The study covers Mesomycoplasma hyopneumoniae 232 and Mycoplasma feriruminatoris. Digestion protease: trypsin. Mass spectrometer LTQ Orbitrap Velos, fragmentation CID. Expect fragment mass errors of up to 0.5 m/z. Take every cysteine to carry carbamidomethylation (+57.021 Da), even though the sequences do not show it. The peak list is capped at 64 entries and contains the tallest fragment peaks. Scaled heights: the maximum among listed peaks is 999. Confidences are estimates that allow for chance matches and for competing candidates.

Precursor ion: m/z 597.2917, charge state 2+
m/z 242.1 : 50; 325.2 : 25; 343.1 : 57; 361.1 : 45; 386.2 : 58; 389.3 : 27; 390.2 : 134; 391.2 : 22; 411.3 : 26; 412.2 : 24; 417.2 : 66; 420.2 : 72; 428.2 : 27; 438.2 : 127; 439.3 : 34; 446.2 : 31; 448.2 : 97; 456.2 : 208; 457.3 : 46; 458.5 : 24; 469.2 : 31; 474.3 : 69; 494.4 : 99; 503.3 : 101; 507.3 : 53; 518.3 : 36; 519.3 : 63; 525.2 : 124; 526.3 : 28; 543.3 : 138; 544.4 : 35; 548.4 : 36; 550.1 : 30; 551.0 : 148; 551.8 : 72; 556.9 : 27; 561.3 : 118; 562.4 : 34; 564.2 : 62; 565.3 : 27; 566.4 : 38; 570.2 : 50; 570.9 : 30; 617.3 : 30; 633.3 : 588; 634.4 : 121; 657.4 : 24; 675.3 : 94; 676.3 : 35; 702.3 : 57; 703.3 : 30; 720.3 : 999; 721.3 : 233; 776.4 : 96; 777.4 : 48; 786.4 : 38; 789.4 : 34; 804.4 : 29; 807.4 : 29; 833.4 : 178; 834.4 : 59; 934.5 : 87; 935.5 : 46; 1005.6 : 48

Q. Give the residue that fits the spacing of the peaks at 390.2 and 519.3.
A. Delta = 129.1; match: glutamate (E) (residue mass 129.0).

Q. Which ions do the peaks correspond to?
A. 390.2 [y3], 519.3 [y4], 633.3 [y6], 720.3 [y7], 833.4 [y8], 417.2 [y8 2+], 934.5 [y9], 1005.6 [y10], 503.3 [y10 2+], 361.1 [b4], 474.3 [b5], 561.3 [b6], 675.3 [b8], 804.4 [b9], 702.3 [y7-H2O], 494.4 [y10-H2O 2+], 242.1 [b3-H2O], 343.1 [b4-H2O], 456.2 [b5-H2O], 543.3 [b6-H2O], 657.4 [b8-H2O], 786.4 [b9-H2O], 446.2 [a5], 776.4 [a9], 391.2 [y3 iso1], 457.3 [b5-H2O iso1], 544.4 [b6-H2O iso1], 562.4 [b6 iso1], 634.4 [y6 iso1], 676.3 [b8 iso1], 721.3 [y7 iso1], 834.4 [y8 iso1], 935.5 [y9 iso1]

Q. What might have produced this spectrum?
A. STATLSGGESQR [very strong]

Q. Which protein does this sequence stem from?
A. UvrABC system protein A (uvrA, Q601B4, Mesomycoplasma hyopneumoniae), residues 489 to 500.

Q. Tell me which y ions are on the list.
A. y3, y4, y6, y7, y8, y9 and y10.

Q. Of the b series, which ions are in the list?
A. b4, b5, b6, b8 and b9.

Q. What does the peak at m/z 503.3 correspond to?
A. That's y10 2+ at m/z 503.3, in other words the last 10 residues (ATLSGGESQR), charge 2+.